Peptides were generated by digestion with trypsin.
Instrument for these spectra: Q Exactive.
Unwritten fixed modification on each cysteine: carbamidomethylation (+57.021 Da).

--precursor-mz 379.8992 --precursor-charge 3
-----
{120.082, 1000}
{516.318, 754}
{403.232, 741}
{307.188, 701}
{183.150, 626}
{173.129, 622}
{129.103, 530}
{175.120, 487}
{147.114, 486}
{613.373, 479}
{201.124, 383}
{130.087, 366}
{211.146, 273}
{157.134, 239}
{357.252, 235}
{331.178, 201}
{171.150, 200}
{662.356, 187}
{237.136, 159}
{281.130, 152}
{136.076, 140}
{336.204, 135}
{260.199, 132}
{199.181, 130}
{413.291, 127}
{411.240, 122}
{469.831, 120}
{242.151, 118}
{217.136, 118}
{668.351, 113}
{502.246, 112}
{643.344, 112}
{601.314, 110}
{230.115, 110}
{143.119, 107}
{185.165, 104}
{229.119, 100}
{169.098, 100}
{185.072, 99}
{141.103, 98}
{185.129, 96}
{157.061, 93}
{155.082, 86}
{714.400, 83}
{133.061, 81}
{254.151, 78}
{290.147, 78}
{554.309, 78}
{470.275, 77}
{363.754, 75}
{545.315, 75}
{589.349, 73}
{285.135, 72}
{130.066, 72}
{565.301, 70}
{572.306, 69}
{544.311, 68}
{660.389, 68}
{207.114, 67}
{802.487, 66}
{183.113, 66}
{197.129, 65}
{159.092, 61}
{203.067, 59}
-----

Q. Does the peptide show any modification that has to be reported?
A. Modifications to report: none.

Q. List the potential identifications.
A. VVHFANLPIK
Probability: 0.99

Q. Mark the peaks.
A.
120.082: imm. F
129.103: y1-H2O+
130.087: y1-NH3+
147.114: y1+
171.150: a2+
260.199: y2+
336.204: b3+
357.252: y3+
470.275: y8++
554.309: b5+
668.351: b6+
802.487: y7+